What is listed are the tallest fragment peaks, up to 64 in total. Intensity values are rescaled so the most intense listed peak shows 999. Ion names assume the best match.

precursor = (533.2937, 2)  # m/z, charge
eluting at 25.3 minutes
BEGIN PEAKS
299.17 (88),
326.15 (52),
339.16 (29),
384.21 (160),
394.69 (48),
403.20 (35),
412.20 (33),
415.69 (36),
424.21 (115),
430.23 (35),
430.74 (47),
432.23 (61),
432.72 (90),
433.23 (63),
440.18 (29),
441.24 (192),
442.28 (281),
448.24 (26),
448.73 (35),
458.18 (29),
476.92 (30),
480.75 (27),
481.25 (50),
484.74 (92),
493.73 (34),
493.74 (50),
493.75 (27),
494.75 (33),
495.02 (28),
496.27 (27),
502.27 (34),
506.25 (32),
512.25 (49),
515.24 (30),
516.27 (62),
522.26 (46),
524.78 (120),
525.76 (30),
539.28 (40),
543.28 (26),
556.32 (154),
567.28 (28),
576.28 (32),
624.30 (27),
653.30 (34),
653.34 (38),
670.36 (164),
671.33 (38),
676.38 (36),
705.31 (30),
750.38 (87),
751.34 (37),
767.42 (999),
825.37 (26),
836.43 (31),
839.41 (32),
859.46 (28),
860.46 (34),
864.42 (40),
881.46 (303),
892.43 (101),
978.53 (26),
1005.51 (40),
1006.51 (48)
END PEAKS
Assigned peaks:
b(3) 299.17
int NPN 326.15
y(7)++ 384.21
y(8)-NH3++ 432.72
y(8)++ 441.24
y(4) 442.28
int PNNPV 522.26
precursor-NH3++ 524.78
y(5) 556.32
b(6) 624.30
y(6)-NH3 653.34
y(6) 670.36
y(7)-NH3 750.38
y(7) 767.42
y(8) 881.46
Candidate sequences:
  ALNPNNPVAR (0.99)
Modified residues: none; Elemental formula: C45H76N16O14; Precursor mass error: +0.1 ppm; Backbone bonds with an ion: 5 of 9; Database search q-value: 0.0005; Species: Phocaeicola dorei; Observed mass: 1064.573 Da; Order taken from the database: A1-L2, P7-R10

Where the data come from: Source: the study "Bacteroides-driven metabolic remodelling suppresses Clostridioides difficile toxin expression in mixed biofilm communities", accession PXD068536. This sample is of Phocaeicola dorei CL02T00C15 origin. Conditions of this sample: strain: CL02T00C15; medium: SAB+ broth. Proteins were digested with trypsin. Data were collected on timsTOF Pro.